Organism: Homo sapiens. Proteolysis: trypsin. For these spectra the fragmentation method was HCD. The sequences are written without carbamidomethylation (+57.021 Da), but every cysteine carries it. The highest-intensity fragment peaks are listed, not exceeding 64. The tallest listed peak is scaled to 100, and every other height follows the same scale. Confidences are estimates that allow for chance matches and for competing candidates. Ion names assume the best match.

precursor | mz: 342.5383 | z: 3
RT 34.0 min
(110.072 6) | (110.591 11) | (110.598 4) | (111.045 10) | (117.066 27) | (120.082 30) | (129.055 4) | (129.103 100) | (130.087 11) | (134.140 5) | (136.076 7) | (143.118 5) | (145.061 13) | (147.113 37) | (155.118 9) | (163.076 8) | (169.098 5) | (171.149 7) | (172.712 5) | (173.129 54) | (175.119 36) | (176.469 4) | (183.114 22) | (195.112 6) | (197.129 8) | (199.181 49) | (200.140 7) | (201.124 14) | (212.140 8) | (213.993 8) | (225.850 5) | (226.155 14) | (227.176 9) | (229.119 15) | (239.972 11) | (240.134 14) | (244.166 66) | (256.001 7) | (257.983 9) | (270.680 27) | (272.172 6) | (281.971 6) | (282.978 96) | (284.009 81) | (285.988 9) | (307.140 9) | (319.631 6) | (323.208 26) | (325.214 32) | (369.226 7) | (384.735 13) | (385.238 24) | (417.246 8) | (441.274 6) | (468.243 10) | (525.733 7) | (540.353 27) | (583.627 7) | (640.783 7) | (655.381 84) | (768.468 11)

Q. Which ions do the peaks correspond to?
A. 117.066 = a2, 129.103 = y1-H2O, 130.087 = y1-NH3, 145.061 = b2, 147.113 = y1, 226.155 = y2-H2O, 240.134 = b3-H2O, 244.166 = y2, 270.680 = y5 2+, 323.208 = y3-H2O, 384.735 = y7 2+, 441.274 = y8 2+, 468.243 = b5-H2O, 540.353 = y5, 655.381 = y6, 768.468 = y7

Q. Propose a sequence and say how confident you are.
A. GSILDAKPPK
Reliability: firm

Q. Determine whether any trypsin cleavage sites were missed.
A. No missed cleavages.

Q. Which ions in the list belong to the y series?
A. y1, y2, y5, y6, y7 and y8.